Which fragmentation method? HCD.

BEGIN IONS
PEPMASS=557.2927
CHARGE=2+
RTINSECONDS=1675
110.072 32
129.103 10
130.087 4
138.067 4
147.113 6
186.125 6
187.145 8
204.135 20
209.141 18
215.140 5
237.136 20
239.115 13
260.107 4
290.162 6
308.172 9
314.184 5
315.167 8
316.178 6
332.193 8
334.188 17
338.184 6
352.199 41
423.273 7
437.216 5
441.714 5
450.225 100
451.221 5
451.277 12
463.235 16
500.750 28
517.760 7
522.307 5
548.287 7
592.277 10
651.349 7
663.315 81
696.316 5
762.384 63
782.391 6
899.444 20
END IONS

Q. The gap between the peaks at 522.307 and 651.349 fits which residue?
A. Delta = 129.042; match: glutamate (E) (residue mass 129.043).

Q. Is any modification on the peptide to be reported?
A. None to report.

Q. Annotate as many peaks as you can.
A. 110.07 = Imm-H | 129.10 = y1-H2O | 130.09 = y1-NH3 | 147.11 = y1 | 186.13 = y2-H2O | 187.15 = a2 | 204.14 = y2 | 209.14 = internal HV-CO | 215.14 = b2 | 237.14 = internal HV | 239.12 = internal TH | 260.11 = internal MQ | 308.17 = internal HVA | 314.18 = y3-H2O | 315.17 = y3-NH3 | 332.19 = y3 | 334.19 = b3-H2O | 338.18 = internal THV | 352.20 = b3 | 437.22 = internal HVAE | 441.71 = y8-NH3++ | 450.23 = y8++ | 463.24 = y4 | 500.75 = y9++ | 522.31 = b5 | 548.29 = precursor-H2O++ | 592.28 = y5 | 651.35 = b6 | 663.32 = y6 | 762.38 = y7 | 782.39 = b7 | 899.44 = y8

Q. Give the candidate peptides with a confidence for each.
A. LTHVAEMQGK
Certainty: confident

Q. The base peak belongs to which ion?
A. The ion y8++ gives the peak at m/z 450.225; it corresponds to the last 8 residues (HVAEMQGK), charge 2+.

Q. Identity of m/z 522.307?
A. It is b5 at m/z 522.307: the first 5 residues (LTHVA), charge 1+.